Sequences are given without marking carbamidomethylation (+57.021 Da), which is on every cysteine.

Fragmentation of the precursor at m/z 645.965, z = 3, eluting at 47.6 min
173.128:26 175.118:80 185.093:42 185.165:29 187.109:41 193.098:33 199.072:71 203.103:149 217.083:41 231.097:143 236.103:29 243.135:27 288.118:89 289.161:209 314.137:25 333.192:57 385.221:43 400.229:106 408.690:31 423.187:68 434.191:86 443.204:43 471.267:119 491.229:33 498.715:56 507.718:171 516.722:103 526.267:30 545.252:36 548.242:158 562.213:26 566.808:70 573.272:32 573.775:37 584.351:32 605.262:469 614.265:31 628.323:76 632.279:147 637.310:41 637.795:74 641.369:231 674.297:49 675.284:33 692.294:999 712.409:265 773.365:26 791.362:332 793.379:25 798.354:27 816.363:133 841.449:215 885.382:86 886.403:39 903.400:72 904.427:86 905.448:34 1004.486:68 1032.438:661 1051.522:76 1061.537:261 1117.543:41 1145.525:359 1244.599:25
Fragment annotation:
  175.118 y1
  289.161 y2
  491.229 y4
  548.242 y5
  605.262 y6
  692.294 y7
  791.362 y8
  385.221 b3
  545.252 b4
  632.279 b5
  816.363 b7
  408.690 b7^2
  903.400 b8
  1032.438 b9
  516.722 b9^2
  1145.525 b10
  573.272 b10^2
  1244.599 b11
  674.297 y7-18
  773.365 y8-18
  614.265 b5-18
  798.354 b7-18
  885.382 b8-18
  443.204 b8-18^2
  507.718 b9-18^2
  185.093 internal SP
  187.109 internal VS
  199.072 internal SE-18
  217.083 internal SE
  243.135 internal EL
  573.775 b10^2+i
Assignment: RLDCSPSSELVSGGSDNR (secure)
PTMs: only the fixed ones; Chemical formula: C75H126N26O32S; Matched intensity: 63%; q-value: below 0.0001; Measured neutral mass: 1934.873 Da; Order not fixed by the main ion series: R1-D3, P6-S7, S15-D16

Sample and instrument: Source organism: Cricetulus griseus. Experimental condition: strain: CHO-K1 (monoclonal antibody producing); material: cells; medium: SFM-II; treatment: 37 °C (no shift). Peptides were generated by digestion with trypsin. Spectra were recorded on Orbitrap Eclipse using HCD fragmentation.